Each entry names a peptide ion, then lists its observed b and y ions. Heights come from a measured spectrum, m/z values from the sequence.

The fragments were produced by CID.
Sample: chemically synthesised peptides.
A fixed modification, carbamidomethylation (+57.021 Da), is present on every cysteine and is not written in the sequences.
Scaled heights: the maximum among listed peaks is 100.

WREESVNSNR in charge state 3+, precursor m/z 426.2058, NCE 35
145.085 1 y2^2
172.097 1 b2^2
175.119 1 y1
188.601 1 y3^2
236.619 10 b3^2
245.622 16 y4^2
289.162 4 y2
295.156 9 y5^2
301.140 3 b4^2
338.672 3 y6^2
343.188 3 b2
344.656 7 b5^2
376.194 26 y3
394.190 57 b6^2
403.194 1 y7^2
451.212 9 b7^2
467.715 1 y8^2
472.230 11 b3
490.237 100 y4
494.728 2 b8^2
545.765 5 y9^2
551.749 1 b9^2
589.305 3 y5
601.273 8 b4
676.337 1 y6
688.305 13 b5
787.373 11 b6
805.380 1 y7
901.416 1 b7
934.422 1 y8

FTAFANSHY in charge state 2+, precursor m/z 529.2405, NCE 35
182.081 1 y1
249.123 29 b2
296.130 1 y5^2
319.140 7 y2
320.160 7 b3
369.664 1 y6^2
405.182 6 y7^2
406.172 8 y3
455.706 4 y8^2
467.229 9 b4
520.215 13 y4
538.266 5 b5
591.252 47 y5
652.309 1 b6
738.321 48 y6
739.341 16 b7
809.358 100 y7
876.400 3 b8
910.405 7 y8

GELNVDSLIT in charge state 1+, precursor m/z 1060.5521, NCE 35
300.155 1 b3
414.198 1 b4
433.266 1 y4
513.267 6 b5
548.293 1 y5
628.294 8 b6
647.361 1 y6
715.326 7 b7
761.404 2 y7
828.410 63 b8
874.488 2 y8
941.494 100 b9

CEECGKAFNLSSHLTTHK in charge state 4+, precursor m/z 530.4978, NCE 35
162.761 1 y4^3
193.113 1 y3^2
246.142 1 y6^3
275.152 1 y7^3
284.172 2 y2
290.081 19 b2
300.179 1 y5^2
304.163 1 y8^3
341.858 2 y9^3
368.709 7 y6^2
379.872 1 y10^3
382.639 3 b6^2
385.219 5 y3
412.225 8 y7^2
418.157 9 b7^2
419.123 14 b3
428.895 6 y11^3
452.574 9 y12^3
455.741 16 y8^2
486.267 23 y4
495.272 5 y13^3
507.547 25 b13^3
512.283 36 y9^2
514.279 29 y14^3
545.241 11 b14^3
548.713 5 b9^2
567.623 36 y15^3
569.304 25 y10^2
578.924 9 b15^3
579.154 9 b4
599.351 22 y5
610.637 100 y16^3
612.607 4 b16^3
636.175 10 b5
642.838 15 y11^2
648.771 32 b11^2
653.651 26 y17^3
658.293 35 b17^3
678.357 24 y12^2
692.287 1 b12^2
736.410 3 y6
742.404 3 y13^2
760.816 12 b13^2
764.270 6 b6
770.915 3 y14^2
817.359 3 b14^2
823.442 4 y7
835.307 3 b7
867.882 3 b15^2
910.474 6 y8
915.452 2 y16^2
918.406 10 b16^2
982.376 1 b8
1023.558 1 y9
1096.419 1 b9
1137.601 1 y10
1209.503 1 b10
1296.535 1 b11
1383.567 1 b12

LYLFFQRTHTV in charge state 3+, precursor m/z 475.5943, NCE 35
178.600 1 y3^2
229.124 1 y4^2
277.155 52 b2
307.174 1 y5^2
356.193 1 y3
371.204 1 y6^2
390.239 7 b3
444.738 8 y7^2
457.241 4 y4
484.771 1 b7^2
518.272 32 y8^2
535.295 1 b8^2
537.307 1 b4
574.814 100 y9^2
603.825 3 b9^2
613.342 1 y5
654.348 2 b10^2
656.346 92 y10^2
684.376 1 b5
741.400 1 y6
812.434 1 b6
888.469 1 y7
968.535 1 b7
1035.537 1 y8
1069.583 1 b8

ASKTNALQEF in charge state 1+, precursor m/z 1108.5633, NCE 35
388.219 2 b4
423.187 2 y3
502.262 8 b5
536.271 4 y4
573.299 13 b6
607.309 3 y5
686.383 46 b7
721.352 7 y6
814.442 67 b8
822.399 5 y7
943.484 100 b9
950.494 29 y8
1037.526 12 y9

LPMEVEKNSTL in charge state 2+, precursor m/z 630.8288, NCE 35
211.144 4 b2
233.150 5 y2
320.182 1 y3
342.185 7 b3
414.220 3 b7^2
434.225 1 y4
460.240 1 y8^2
471.227 19 b4
471.242 19 b8^2
514.758 8 b9^2
525.760 17 y9^2
562.320 15 y5
565.282 31 b10^2
570.296 24 b5
574.287 100 y10^2
691.362 30 y6
699.338 26 b6
790.430 30 y7
827.433 7 b7
919.473 23 y8
941.476 4 b8
1028.508 10 b9
1050.514 23 y9
1129.556 4 b10
1147.566 5 y10

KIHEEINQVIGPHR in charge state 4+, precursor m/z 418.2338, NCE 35
127.087 1 b3^3
137.082 2 y3^3
156.089 1 y4^3
156.593 1 y2^2
170.101 1 b4^3
175.119 11 y1
190.126 1 b3^2
205.119 7 y3^2
213.115 1 b5^3
233.630 14 y4^2
242.186 3 b2
254.648 2 b4^2
269.493 1 y7^3
290.172 14 y5^2
307.507 13 y8^3
312.178 6 y2
319.169 4 b5^2
331.510 6 b8^3
339.706 6 y6^2
345.202 6 y9^3
364.533 7 b9^3
375.711 11 b6^2
379.245 9 b3
388.216 4 y10^3
402.228 9 b10^3
403.735 9 y7^2
409.231 74 y3
421.235 1 b11^3
431.230 3 y11^3
432.732 12 b7^2
453.586 19 b12^3
460.757 30 y8^2
466.252 100 y4
476.916 12 y12^3
496.762 100 b8^2
499.272 5 b13^3
508.288 13 b4
514.611 17 y13^3
517.299 14 y9^2
546.296 81 b9^2
579.336 51 y5
581.820 11 y10^2
602.838 2 b10^2
631.349 3 b11^2
637.330 5 b5
646.341 2 y11^2
678.405 4 y6
748.404 1 b13^2
750.414 2 b6
806.463 1 y7
864.457 1 b7
920.506 1 y8
992.516 1 b8

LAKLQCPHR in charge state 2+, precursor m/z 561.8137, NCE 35
175.119 9 y1
185.128 1 b2
213.657 1 b4^2
285.134 1 y4^2
312.178 3 y2
313.223 7 b3
349.164 1 y5^2
405.706 6 y6^2
406.228 2 b7^2
409.231 27 y3
426.307 35 b4
469.753 100 y7^2
505.272 36 y8^2
554.366 16 b5
569.261 26 y4
697.320 65 y5
714.397 14 b6
810.404 61 y6
811.449 23 b7
938.499 6 y7
948.508 16 b8
1009.536 1 y8

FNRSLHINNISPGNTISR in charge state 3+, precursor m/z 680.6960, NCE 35
262.119 3 b2
262.151 3 y2
324.177 1 y6^2
372.704 8 y7^2
375.235 3 y3
378.201 13 b6^2
416.220 3 y8^2
418.220 3 b3
434.743 16 b7^2
472.762 1 y9^2
476.283 4 y4
491.764 19 b8^2
505.252 3 b4
548.786 63 b9^2
586.805 2 y11^2
590.326 5 y5
605.328 100 b10^2
618.336 16 b5
643.347 10 y12^2
647.347 9 y6
648.844 67 b11^2
711.876 8 y13^2
725.881 4 b13^2
744.400 69 y7
755.395 15 b6
768.418 6 y14^2
782.903 3 b14^2
831.432 92 y8
833.426 14 b15^2
868.479 9 b7
889.968 6 b16^2
889.985 6 y16^2
933.484 3 b17^2
944.516 14 y9
982.522 2 b8
1058.559 7 y10
1096.565 1 b9
1172.602 8 y11
1209.649 1 b10
1285.686 1 y12
1296.681 2 b11